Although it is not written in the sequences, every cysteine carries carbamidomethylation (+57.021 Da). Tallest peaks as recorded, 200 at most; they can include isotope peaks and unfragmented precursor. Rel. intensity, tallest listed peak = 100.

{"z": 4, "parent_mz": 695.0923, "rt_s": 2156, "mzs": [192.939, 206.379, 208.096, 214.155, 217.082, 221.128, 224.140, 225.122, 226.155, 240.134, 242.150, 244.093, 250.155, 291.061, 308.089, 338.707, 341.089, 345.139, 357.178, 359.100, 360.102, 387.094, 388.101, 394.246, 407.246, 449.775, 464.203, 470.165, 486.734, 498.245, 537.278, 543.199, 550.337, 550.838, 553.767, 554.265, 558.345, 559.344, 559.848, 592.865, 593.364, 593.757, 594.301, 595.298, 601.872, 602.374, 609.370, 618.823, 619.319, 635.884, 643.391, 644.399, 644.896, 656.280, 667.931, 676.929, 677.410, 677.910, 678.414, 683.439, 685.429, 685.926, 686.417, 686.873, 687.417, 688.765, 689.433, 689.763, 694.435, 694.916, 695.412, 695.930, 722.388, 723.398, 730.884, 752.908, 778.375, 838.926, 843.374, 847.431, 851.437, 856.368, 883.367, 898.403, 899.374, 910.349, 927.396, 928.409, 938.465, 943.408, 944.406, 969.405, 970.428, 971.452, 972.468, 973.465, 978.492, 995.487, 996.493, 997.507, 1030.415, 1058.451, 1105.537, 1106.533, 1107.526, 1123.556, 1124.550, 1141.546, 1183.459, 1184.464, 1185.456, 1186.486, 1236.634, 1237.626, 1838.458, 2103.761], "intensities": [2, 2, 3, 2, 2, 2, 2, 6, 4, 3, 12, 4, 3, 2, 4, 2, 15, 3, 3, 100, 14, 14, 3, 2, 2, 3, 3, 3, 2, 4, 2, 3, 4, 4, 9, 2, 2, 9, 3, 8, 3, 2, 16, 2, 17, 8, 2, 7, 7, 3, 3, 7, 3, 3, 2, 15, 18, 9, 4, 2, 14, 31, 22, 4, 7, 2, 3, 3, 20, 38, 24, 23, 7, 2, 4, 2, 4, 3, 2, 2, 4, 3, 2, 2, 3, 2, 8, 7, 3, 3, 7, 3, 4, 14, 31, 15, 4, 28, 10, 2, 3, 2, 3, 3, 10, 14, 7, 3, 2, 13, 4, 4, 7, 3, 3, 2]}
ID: LQSGTHCLWTDQLLQGSEKGFQSR isolated at M+1 (prob. 90%)
Monoisotopic mass: 2775.3399 Da
Backbone bonds with an ion: 10 of 23
Organism: Homo sapiens
Measured neutral mass: 2776.340 Da (M+1 peak)
Fragment assignments:
537.278 → y4
594.301 → y5
722.388 → y6
851.437 → y7
938.465 → y8
995.487 → y9
498.245 → y9^2
1123.556 → y10
1236.634 → y11
618.823 → y11^2
847.431 → y15^2
242.150 → b2
1105.537 → y10-H2O
553.767 → y10-NH3^2
730.884 → y13-NH3^2
838.926 → y15-NH3^2
224.140 → b2-H2O
225.122 → b2-NH3
214.155 → a2
345.139 → internal-TDQ
357.178 → internal-DQL
554.265 → y10-NH3^2 isotope
619.319 → y11^2 isotope
996.493 → y9 isotope
1106.533 → y10-H2O isotope
1124.550 → y10 isotope

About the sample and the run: The biological material was derived from Homo sapiens. Conditions of this sample: strain: primary adipose-derived stem cells; medium: StemPro E8 serum- and albumin-free medium; time: 24 h preconditioning; method: nanoUPLC C18 reversed phase, Q Exactive Plus, positive mode, label-free. Digestion enzyme: trypsin. The fragmentation method was HCD.